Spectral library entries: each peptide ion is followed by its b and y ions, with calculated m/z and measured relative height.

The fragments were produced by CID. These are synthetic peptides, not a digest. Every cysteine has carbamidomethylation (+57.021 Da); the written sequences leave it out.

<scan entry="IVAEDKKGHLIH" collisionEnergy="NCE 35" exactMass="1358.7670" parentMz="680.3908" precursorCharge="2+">
<mz>213.160 269.161 284.197 328.684 382.245 392.732 413.239 421.243 474.275 489.772 519.304 528.266 538.796 546.314 574.315 576.325 602.856 623.849 656.361 704.420 784.456 832.515 841.478 947.542 978.537 1076.585 1091.621 1147.622 1204.705</mz>
<RelativeIntensity>8 13 5 2 6 1 2 8 3 2 15 25 6 8 83 30 61 24 11 31 19 35 11 20 15 3 24 14 100</RelativeIntensity>
<annotation>"b2" "y2" "b3" "b6++" "y3" "b7++" "b4" "b8++" "y8++" "b9++" "y4" "b5" "y9++" "b10++" "y10++" "y5" "b11++" "y11++" "b6" "y6" "b7" "y7" "b8" "y8" "b9" "y9" "b10" "y10" "b11"</annotation>
</scan>

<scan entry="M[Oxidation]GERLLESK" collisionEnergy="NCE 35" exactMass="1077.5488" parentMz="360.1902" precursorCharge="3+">
<mz>234.145 302.150 334.107 363.187 373.232 423.213 437.753 466.264 476.271 490.208</mz>
<RelativeIntensity>15 4 4 4 27 15 6 21 4 100</RelativeIntensity>
<annotation>"y2" "b5++" "b3" "y3" "y6++" "b7++" "y7++" "y8++" "y4" "b4"</annotation>
</scan>

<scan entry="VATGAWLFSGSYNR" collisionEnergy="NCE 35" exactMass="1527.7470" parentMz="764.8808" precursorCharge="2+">
<mz>272.160 289.162 329.182 400.219 452.225 472.235 539.257 565.275 586.298 596.279 600.793 629.304 679.828 683.311 699.382 715.347 830.379 846.451 933.483 943.463 990.504 1077.536 1129.542 1200.580 1240.600 1257.601 1354.643 1358.649</mz>
<RelativeIntensity>1 3 1 7 10 1 15 3 16 46 6 2 42 65 30 6 100 19 10 59 5 4 50 5 3 7 2 3</RelativeIntensity>
<annotation>"b3" "y2" "b4" "b5" "y3" "y8++" "y4" "y9++" "b6" "y5" "y10++" "y11++" "y12++" "y6" "b7" "y13++" "y7" "b8" "b9" "y8" "b10" "b11" "y9" "y10" "b12" "y11" "b13" "y12"</annotation>
</scan>